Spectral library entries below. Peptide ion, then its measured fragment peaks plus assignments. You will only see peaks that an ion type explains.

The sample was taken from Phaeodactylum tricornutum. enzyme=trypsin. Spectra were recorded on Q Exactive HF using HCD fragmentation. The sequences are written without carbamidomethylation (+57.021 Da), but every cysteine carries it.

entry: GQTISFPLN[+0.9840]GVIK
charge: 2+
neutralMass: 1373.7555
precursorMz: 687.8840
mzs: [101.071,120.081,129.102,130.086,147.113,158.092,169.060,183.149,186.087,187.144,197.128,201.122,211.143,215.138,260.195,269.124,270.109,272.124,287.134,302.173,326.171,382.209,383.191,385.207,416.286,482.256,531.314,595.348,741.448,888.519,975.546]
intensities: [10,99,76,38,49,10,43,34,99,49,49,43,14,65,38,98,30,35,58,9,9,12,10,11,63,35,76,10,100,13,38]
ann: ["Imm-Q","Imm-F","y1-H2O","y1-NH3","y1","a2","b2-NH3","internal PL-CO","b2","internal TI-CO","internal TI-H2O","internal IS","internal PL","internal TI","y2","b3-H2O","b3-NH3","internal N[+0.9840]GV","b3","internal TIS","internal PLN[+0.9840]","b4-H2O","b4-NH3","internal LN[+0.9840]GV","y4","internal PLN[+0.9840]GV","y5","y11++","y7","y8","y9"]
Probability correct: 99%

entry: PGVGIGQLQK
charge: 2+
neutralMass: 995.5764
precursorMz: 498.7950
mzs: [101.071,127.086,129.102,130.086,147.113,155.081,254.149,258.144,275.172,299.172,311.170,388.257,490.275,573.332,743.431,899.536]
intensities: [22,10,100,31,34,75,9,8,9,6,18,9,9,18,19,8]
ann: ["Imm-Q","a2","y1-H2O","y1-NH3","y1","b2","b3","y2-NH3","y2","internal IGQ","b4","y3","precursor-NH3++","y5","y7","y9"]
Probability correct: 99%